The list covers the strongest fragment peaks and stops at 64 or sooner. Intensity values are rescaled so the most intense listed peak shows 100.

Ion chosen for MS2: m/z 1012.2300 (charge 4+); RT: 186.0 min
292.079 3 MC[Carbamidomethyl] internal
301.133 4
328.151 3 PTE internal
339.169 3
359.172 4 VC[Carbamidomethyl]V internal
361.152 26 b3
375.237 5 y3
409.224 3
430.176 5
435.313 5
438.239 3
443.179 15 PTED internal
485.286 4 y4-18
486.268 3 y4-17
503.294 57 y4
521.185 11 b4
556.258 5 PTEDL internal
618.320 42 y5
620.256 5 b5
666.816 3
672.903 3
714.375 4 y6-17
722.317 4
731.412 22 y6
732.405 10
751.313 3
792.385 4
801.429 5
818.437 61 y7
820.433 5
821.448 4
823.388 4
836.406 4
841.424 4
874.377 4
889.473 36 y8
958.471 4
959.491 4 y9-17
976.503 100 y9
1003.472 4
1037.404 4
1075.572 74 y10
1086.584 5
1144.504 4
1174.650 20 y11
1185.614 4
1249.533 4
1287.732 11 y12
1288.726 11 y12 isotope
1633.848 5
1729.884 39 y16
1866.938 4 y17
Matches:
* TC[Carbamidomethyl]VC[Carbamidomethyl]VLTGHNHYVMC[Carbamidomethyl]AQFHPTEDLVVSASLDQTVR as its M+1 isotope: likely
* TC[Carbamidomethyl]VC[Carbamidomethyl]VLTGHN[Deamidated]HYVMC[Carbamidomethyl]AQFHPTEDLVVSASLDQTVR: unlikely
Deamidation and a 13C precursor both add about 1 Da.
Source protein: Coatomer subunit alpha (COPA, P53621)
Organism: Homo sapiens
Precursor neutral mass: 4044.891 Da (M+1 peak)

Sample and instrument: Species sampled: Homo sapiens. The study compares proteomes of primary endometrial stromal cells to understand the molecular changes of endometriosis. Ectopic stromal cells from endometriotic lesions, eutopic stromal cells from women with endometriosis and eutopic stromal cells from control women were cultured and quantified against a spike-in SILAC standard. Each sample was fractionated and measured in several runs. The sample: material: eutopic endometrial stromal cells; method: SILAC spike-in standard, Q Exactive LC-MS/MS. Digestion: trypsin. Which fragmentation method? HCD.